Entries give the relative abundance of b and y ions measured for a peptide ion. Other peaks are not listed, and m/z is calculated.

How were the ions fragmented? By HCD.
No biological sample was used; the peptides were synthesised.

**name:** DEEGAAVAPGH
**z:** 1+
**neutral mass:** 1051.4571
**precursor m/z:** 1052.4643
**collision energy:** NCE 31
           m/z    rel. int. %          label
============================================
       156.077           30.0             y1
       213.098           13.0             y2
       245.077            4.0             b2
       310.151          100.0             y3
       374.119            3.0             b3
       381.188           38.0             y4
       431.141            3.0             b4
       480.257            3.0             y5
       502.178            8.0             b5
       551.294            3.0             y6
       573.215           18.0             b6
       672.284            9.0             b7

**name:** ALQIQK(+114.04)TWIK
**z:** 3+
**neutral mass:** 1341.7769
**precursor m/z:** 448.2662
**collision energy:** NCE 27
           m/z    rel. int. %          label
============================================
       147.113          100.0             y1
       185.128           50.0             b2
       260.197           30.0             y2
       313.187           34.0             b3
       395.235            7.0          y5^2+
       426.271           10.0             b4
       446.276           30.0             y3
       459.264           16.0          y6^2+
       515.806           34.0          y7^2+
       547.324           59.0             y4
       554.330            5.0             b5
       579.835           22.0          y8^2+
       636.377           24.0          y9^2+
       789.462           44.0             y5
       917.520           37.0             y6
      1030.604           17.0             y7

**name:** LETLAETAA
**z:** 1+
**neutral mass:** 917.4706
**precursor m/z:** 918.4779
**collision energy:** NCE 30
           m/z    rel. int. %          label
============================================
       161.092            3.0             y2
       243.134           53.0             b2
       262.140           11.0             y3
       344.182          100.0             b3
       391.182            4.0             y4
       457.266           16.0             b4
       462.219            4.0             y5
       528.303           28.0             b5
       575.304            3.0             y6
       657.345           14.0             b6
       758.393            9.0             b7
       829.430            4.0             b8

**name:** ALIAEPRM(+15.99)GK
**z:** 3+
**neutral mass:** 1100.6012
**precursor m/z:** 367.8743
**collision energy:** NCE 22
           m/z    rel. int. %          label
============================================
       185.128           18.0             b2
       302.665            9.0          y5^2+
       367.187            5.0          y6^2+
       402.705           32.0          y7^2+
       459.247          100.0          y8^2+
       515.789            8.0          y9^2+
       604.324            9.0             y5
       733.366            4.0             y6
       804.403            4.0             y7

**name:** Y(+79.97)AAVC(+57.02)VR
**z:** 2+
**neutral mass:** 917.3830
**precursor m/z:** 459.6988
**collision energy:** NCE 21
           m/z    rel. int. %          label
============================================
       175.119           12.0             y1
       274.187           10.0             y2
       302.665            5.0          y5^2+
       315.074           58.0             b2
       338.184            2.0          y6^2+
       386.111           56.0             b3
       434.218           89.0             y3
       485.180           13.0             b4
       533.286           72.0             y4
       604.324          100.0             y5
       645.210            4.0             b5
       675.361           14.0             y6
       744.279            3.0             b6

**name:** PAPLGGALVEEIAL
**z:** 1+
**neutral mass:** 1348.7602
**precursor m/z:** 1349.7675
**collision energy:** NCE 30
           m/z    rel. int. %          label
============================================
       169.097           10.0             b2
       266.150           11.0             b3
       379.234           25.0             b4
       436.255           16.0             b5
       493.277           14.0             b6
       564.314           97.0             b7
       677.398          100.0             b8
       776.466           68.0             b9
       905.509           43.0            b10
      1034.552           86.0            b11
      1147.636           40.0            b12
      1181.678           24.0            y12
      1218.673           22.0            b13

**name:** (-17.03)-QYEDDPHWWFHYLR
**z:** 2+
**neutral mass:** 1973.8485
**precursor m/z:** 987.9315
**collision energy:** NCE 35
           m/z    rel. int. %          label
============================================
       175.119           23.0             y1
       275.103           10.0             b2
       288.203           10.0             y2
       404.145            9.0             b3
       451.266           21.0             y3
       519.172            4.0             b4
       554.280            5.0          y7^2+
       588.325           30.0             y4
       622.809           31.0          y8^2+
       671.336           56.0          y9^2+
       728.849            2.0         y10^2+
       731.252            3.0             b6
       735.394           44.0             y5
       762.802            2.0         b11^2+
       868.311           31.0             b7
       921.473           86.0             y6
      1054.390            8.0             b8
      1107.552          100.0             y7
      1240.469            4.0             b9
      1244.611           17.0             y8
      1341.664           13.0             y9
      1387.538            3.0            b10
      1524.597            2.0            b11
      1687.660            1.0            b12

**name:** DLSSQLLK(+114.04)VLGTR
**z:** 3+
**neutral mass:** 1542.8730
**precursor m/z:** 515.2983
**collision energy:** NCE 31
           m/z    rel. int. %          label
============================================
       175.119           13.0             y1
       229.118           45.0             b2
       276.167            6.0             y2
       316.150            8.0             b3
       333.188          100.0             y3
       394.243           32.0          y6^2+
       446.272           88.0             y4
       450.785           12.0          y7^2+
       507.327            7.0          y8^2+
       545.341           73.0             y5
       571.356           11.0          y9^2+
       614.872           15.0         y10^2+
       644.325           11.0             b6
       658.388           52.0         y11^2+
       757.409            9.0             b7
       787.478           54.0             y6
       900.562           43.0             y7
       999.547            8.0             b8
      1013.647           29.0             y8

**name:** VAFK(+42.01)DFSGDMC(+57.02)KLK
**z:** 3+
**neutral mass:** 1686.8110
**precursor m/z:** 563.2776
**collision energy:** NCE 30
           m/z    rel. int. %          label
============================================
       147.113           16.0             y1
       171.113           47.0             b2
       260.197           11.0             y2
       318.181           31.0             b3
       340.185            7.0          y5^2+
       388.292           10.0             y3
       397.699            2.0          y6^2+
       426.209            9.0          y7^2+
       469.725           12.0          y8^2+
       488.287            3.0             b4
       543.260           10.0          y9^2+
       548.323           17.0             y4
       600.773           36.0         y10^2+
       603.314           13.0             b5
       679.363           19.0             y5
       685.826           76.0         y11^2+
       750.382           11.0             b6
       759.360          100.0         y12^2+
       794.390           12.0             y6
       794.879           68.0         y13^2+
       851.411           40.0             y7
       938.443           38.0             y8
      1085.512           28.0             y9
      1200.539           54.0            y10
      1370.644            2.0            y11

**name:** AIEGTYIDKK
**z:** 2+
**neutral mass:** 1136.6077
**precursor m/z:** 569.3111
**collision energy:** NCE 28
           m/z    rel. int. %          label
============================================
       147.113            9.0             y1
       185.128           65.0             b2
       275.208           32.0             y2
       314.171            8.0             b3
       371.193            2.0             b4
       390.235           11.0             y3
       412.729            3.0          y7^2+
       472.240            2.0             b5
       477.251           38.0          y8^2+
       503.319            7.0             y4
       533.793           21.0          y9^2+
       635.304            2.0             b6
       666.382           12.0             y5
       748.388            1.0             b7
       767.430            8.0             y6
       824.451           52.0             y7
       863.415            4.0             b8
       953.494          100.0             y8
      1066.578            1.0             y9

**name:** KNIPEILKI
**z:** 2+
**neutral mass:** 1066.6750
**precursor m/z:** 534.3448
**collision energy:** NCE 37
           m/z    rel. int. %          label
============================================
       132.102           12.0             y1
       243.145           32.0             b2
       260.197          100.0             y2
       356.229           64.0             b3
       373.281           24.0             y3
       486.365           12.0             y4
       582.325           48.0             b5
       695.409           68.0             b6
       712.460           68.0             y6
       808.493           36.0             b7
       825.544           16.0             y7
       939.587           12.0             y8

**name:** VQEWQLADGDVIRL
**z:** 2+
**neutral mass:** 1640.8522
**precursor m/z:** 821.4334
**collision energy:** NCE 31
           m/z    rel. int. %          label
============================================
       228.134           90.0             b2
       288.203           20.0             y2
       357.177           77.0             b3
       401.287           11.0             y3
       500.355           23.0             y4
       543.256           16.0             b4
       550.309            1.0         y10^2+
       615.382            5.0             y5
       643.349            2.0         y11^2+
       671.315           10.0             b5
       672.404           56.0             y6
       771.899            1.0         y13^2+
       784.399            8.0             b6
       787.431           49.0             y7
       855.436            3.0             b7
       858.468          100.0             y8
       971.552           87.0             y9
      1099.611           53.0            y10
      1285.690           44.0            y11
      1414.733           49.0            y12

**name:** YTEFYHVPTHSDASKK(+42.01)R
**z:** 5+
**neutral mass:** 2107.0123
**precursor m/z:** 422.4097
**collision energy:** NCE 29
           m/z    rel. int. %          label
============================================
       175.119           12.0             y1
       237.163            3.0          y3^2+
       265.118            9.0             b2
       280.679           11.0          y4^2+
       316.198           30.0          y5^2+
       324.174            6.0          y8^3+
       345.224           23.0             y2
       373.711            3.0          y6^2+
       390.207           26.0         y10^3+
       417.227           29.0          y7^2+
       423.230            9.0         y11^3+
       468.916           41.0         y12^3+
       473.319           13.0             y3
       485.757           52.0          y8^2+
       523.271           11.0         y13^3+
       536.281           23.0          y9^2+
       560.352           19.0             y4
       572.294           18.0         y14^3+
       584.807          100.0         y10^2+
       615.308            3.0         y15^3+
       631.389           24.0             y5
       634.341           34.0         y11^2+
       702.871           10.0         y12^2+
       746.416           18.0             y6
       833.448           41.0             y7
       970.506            4.0             y8
      1168.607           13.0            y10